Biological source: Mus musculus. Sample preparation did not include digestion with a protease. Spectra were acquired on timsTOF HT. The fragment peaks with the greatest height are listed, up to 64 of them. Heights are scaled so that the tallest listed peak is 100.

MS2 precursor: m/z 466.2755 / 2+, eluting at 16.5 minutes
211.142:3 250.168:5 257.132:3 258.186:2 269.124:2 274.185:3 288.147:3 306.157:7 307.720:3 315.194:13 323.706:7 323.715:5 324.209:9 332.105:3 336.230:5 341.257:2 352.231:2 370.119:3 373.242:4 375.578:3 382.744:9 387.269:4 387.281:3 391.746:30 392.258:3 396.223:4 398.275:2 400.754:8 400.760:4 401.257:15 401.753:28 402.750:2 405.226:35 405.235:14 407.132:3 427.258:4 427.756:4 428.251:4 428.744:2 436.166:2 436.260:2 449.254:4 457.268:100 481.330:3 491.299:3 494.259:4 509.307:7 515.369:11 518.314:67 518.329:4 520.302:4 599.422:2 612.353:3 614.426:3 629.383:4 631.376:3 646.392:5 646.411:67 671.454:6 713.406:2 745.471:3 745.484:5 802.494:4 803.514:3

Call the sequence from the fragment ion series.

Precursor m/z 466.2755 at 2+ works out to 930.536 Da neutral mass.

y series (read from the C-terminus; start 19.018, water plus a proton):
y2 306.157: +287.139 = a gap (could be M + R, or T + W, in either order)
y3 405.226: +99.069 = V
y4 518.314: +113.088 = L/I
y5 646.411: +128.097 = K
y6 745.471: +99.060 = V
y7 802.494: +57.023 = G
Whole peptide (MH+) minus the last y ion: 129.05 = E

These singly charged ions give only part of the sequence: EGVKLV<gap 287.139>. I and L are not distinguished.

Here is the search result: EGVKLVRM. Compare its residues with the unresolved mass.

- RM: calculated 287.142, observed 287.139
The peptide's calculated mass is 930.532 Da.

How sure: 99%
Identified fragments: 457.268 prec-H2O²⁺; 518.314 y4; 646.411 y5; 405.226 y3; 391.746 b7²⁺; 401.753 y7²⁺; 315.194 y5-NH3²⁺; 382.744 b7-H2O²⁺; 323.706 y5²⁺; 306.157 y2; 509.307 b5-H2O; 373.242 y6²⁺; 629.383 y5-NH3; 802.494 y7; 396.223 b4-H2O; 745.471 y6; 288.147 y2-H2O; 398.275 int. GVKL